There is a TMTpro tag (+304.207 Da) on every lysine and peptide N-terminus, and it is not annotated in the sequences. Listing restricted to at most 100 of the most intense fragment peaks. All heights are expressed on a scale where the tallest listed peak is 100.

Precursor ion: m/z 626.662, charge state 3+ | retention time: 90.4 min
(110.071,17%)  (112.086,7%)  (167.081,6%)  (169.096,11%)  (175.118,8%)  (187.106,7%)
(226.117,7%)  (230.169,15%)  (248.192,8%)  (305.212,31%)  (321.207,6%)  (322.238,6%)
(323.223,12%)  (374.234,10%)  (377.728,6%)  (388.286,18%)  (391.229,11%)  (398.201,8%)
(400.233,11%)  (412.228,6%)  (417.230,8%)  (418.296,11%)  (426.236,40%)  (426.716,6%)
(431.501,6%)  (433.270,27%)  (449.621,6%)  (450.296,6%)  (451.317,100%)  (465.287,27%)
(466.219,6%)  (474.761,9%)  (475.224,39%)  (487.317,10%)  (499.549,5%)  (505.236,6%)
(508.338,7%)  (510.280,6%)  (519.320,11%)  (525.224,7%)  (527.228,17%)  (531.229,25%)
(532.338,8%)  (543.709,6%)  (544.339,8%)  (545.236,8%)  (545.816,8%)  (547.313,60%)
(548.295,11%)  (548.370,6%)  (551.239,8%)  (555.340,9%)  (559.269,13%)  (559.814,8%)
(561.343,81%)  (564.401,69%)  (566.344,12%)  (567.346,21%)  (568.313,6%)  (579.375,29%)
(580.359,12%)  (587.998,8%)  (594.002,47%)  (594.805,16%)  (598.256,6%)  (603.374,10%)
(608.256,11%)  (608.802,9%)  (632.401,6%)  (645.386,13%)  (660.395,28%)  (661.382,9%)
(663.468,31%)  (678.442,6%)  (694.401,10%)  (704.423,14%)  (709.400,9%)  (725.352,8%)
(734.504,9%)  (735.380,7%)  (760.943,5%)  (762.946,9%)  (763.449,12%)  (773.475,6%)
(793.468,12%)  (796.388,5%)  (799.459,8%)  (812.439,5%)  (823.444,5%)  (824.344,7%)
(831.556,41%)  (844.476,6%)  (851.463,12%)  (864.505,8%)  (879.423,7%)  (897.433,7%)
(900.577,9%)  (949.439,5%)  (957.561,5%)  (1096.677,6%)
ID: S[+79.9663]LGTHS[+79.9663]PAVLK - good
PTMs: phosphorylation on S1 and phosphorylation on S6
Theoretical neutral mass: 1876.9710 Da
Explained intensity: 34%
Bond coverage: 6 of 10
Precursor neutral mass: 1876.964 Da
Order not shown by the fragments: S1-T4, H5-S6
Labelled peaks:
451.317,y1
564.401,y2
663.468,y3
734.504,y4
831.556,y5
568.313,y7^2
608.256,b8^2
900.577,y6-H3PO4
519.320,y7-H3PO4^2
487.317,b2-H3PO4
544.339,b3-H3PO4
645.386,b4-H3PO4
725.352,b4-H2O
949.439,b6-H3PO4
475.224,b6-H3PO4^2
559.269,b8-H3PO4^2
608.802,b9-H3PO4^2
594.002,parent-H3PO4^3
110.071,immonium H
305.212,intact tag

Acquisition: Experimental condition: fraction: 7. The digestion used trypsin. The fragmentation method was HCD.